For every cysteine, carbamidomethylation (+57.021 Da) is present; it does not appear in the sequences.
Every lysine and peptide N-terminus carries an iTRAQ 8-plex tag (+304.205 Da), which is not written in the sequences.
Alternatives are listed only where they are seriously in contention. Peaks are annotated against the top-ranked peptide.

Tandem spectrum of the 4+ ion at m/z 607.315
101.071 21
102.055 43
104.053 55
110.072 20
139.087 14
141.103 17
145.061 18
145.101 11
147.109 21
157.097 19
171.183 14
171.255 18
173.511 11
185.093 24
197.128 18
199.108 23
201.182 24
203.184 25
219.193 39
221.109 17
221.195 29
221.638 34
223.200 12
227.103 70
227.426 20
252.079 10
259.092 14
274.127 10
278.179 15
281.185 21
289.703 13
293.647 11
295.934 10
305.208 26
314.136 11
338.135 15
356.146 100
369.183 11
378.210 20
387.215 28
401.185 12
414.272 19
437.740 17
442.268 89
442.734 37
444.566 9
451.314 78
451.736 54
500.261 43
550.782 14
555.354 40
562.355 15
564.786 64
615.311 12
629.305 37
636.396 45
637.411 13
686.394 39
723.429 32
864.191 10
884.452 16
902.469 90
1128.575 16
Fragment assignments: 451.314 y1; 636.396 y3; 723.429 y4; 442.268 b1; 221.638 b1 2+; 555.354 b2; 278.179 b2 2+; 686.394 b3; 387.215 b4 2+; 902.469 b5; 451.736 b5 2+; 500.261 b6 2+; 1128.575 b7; 564.786 b7 2+; 629.305 b8 2+; 562.355 y2-NH3; 378.210 b4-H2O 2+; 884.452 b5-H2O; 442.734 b5-H2O 2+; 414.272 a1; 145.061 internal SG; 199.108 internal EP-CO; 227.103 internal EP; 259.092 internal EE; 314.136 internal SEP; 338.135 internal EPE-H2O; 356.146 internal EPE; 101.071 Imm-Q; 102.055 Imm-E; 104.053 Imm-M; 110.072 Imm-H
Interpretation: HIMSEPEEITTMSGQK, probability 99%
Modifications: only the fixed ones
Calculated mass: 2425.2443 Da
Explained intensity: 69%
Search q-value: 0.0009
Protein match: Cleavage and polyadenylation specificity factor subunit 3 (CPSF3, A0A452EJ68)
Precursor neutral mass: 2425.231 Da
Order not shown by the fragments: I9-M12, G14-Q15

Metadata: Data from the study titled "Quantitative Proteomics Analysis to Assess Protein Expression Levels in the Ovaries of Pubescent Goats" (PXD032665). organism=Capra hircus. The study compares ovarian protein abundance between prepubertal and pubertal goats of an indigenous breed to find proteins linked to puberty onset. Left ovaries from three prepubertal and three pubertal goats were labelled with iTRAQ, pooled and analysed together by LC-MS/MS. Conditions of this sample: strain: Anhui white goat; material: ovary; itraq mix: prepubertal and pubertal ovaries. The sample was digested using trypsin. MS used: Q Exactive HF.